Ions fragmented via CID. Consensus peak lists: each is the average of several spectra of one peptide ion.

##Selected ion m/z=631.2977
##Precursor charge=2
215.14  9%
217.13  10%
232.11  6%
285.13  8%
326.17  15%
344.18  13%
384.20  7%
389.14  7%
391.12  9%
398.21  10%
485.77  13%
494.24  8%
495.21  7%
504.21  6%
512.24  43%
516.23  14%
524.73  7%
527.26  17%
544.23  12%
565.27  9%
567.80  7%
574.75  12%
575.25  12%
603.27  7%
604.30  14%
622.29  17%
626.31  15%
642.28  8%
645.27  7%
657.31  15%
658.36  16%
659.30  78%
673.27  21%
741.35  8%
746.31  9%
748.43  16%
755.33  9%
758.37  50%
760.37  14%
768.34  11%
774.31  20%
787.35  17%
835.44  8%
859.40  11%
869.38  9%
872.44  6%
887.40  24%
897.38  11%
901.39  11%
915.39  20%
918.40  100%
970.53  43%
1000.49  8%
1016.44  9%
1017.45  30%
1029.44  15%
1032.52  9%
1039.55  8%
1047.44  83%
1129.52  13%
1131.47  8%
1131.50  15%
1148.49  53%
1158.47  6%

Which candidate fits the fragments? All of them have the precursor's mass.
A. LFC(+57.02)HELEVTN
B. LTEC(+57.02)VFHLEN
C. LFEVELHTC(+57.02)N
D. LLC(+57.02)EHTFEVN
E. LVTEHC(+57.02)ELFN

Choice B (LTEC(+57.02)VFHLEN). In terms of matched b and y ions, the counts are 4 for A, 15 for B, 4 for C, 6 for D and 5 for E.

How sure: firm
Identified fragments: {"512.24": "y4", "659.30": "y5", "758.37": "y6", "918.40": "y7", "1047.44": "y8", "1148.49": "y9", "574.75": "y9++", "215.14": "b2", "344.18": "b3", "504.21": "b4", "603.27": "b5", "887.40": "b7", "1000.49": "b8", "1129.52": "b9", "565.27": "b9++", "494.24": "y4-H2O", "495.21": "y4-NH3", "642.28": "y5-NH3", "741.35": "y6-NH3", "901.39": "y7-NH3", "1029.44": "y8-H2O", "1131.47": "y9-NH3", "326.17": "b3-H2O", "869.38": "b7-H2O", "859.40": "a7", "622.29": "p-H2O++", "285.13": "internal-FH", "384.20": "internal-VFH", "389.14": "internal-EC(+57.02)V", "391.12": "internal-TEC(+57.02)", "398.21": "internal-FHL", "527.26": "internal-FHLE", "544.23": "internal-C(+57.02)VFH", "575.25": "y9++ M+1"}